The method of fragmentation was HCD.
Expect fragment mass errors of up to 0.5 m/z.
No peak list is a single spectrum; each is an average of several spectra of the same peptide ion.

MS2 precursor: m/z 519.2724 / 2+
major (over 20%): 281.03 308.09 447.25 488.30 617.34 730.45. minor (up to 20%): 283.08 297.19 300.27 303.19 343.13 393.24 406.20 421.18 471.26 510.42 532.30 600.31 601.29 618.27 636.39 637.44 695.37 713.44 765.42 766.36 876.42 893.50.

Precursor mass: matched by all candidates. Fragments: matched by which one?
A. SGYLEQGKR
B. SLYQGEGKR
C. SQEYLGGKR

A: SGYLEQGKR. b and y ions matched in the spectrum: 8 for A, 1 for B and 1 for C.

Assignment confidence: 0.99
Peaks accounted for:
303.19	y2 +KR
488.30	y4 +QG
617.34	y5 +E
730.45	y6 +L
893.50	y7 +Y
447.25	y7^2
308.09	b3 +SGY
421.18	b4 +L
471.26	y4-17
600.31	y5-17
300.27	y5-18^2
713.44	y6-17
876.42	y7-17
532.30	b5-18
393.24	a4
510.42	p-18^2
601.29	y5-17+i
618.27	y5+i